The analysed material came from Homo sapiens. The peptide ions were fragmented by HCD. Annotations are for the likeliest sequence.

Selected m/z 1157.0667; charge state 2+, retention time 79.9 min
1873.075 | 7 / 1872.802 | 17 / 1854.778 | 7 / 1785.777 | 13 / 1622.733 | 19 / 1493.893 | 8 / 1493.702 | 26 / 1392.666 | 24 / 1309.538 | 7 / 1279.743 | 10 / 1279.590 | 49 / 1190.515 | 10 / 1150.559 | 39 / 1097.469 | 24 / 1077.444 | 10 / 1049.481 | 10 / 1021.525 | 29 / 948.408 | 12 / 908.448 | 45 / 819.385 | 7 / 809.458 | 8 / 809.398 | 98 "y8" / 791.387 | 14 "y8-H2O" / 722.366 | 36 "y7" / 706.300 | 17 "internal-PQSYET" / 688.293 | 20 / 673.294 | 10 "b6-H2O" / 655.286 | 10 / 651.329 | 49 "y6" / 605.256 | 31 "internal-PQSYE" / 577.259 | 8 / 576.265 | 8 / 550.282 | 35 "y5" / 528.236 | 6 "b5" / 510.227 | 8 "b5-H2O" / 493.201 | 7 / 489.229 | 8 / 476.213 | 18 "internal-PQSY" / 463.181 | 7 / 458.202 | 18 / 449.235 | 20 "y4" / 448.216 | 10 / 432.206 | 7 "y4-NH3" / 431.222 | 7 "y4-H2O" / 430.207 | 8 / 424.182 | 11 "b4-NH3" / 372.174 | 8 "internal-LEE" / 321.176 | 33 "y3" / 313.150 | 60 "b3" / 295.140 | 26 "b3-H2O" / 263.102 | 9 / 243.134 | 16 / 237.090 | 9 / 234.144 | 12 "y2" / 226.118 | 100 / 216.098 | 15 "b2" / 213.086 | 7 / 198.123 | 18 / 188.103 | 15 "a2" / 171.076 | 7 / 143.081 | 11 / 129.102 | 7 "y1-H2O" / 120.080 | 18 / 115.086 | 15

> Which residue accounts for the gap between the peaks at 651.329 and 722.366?
That is a gap of 71.037, so it matches alanine (A) (residue mass 71.037).

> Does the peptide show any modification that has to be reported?
No, none to report.

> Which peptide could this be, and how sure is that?
NTPQSYETLEELVSATTQSSK (99%)

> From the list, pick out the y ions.
y2, y3, y4, y5, y6, y7 and y8.

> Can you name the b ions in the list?
b2, b3 and b5.

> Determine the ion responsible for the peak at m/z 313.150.
mz=313.150; ion=b3; description=the first 3 residues (NTP), charge 1+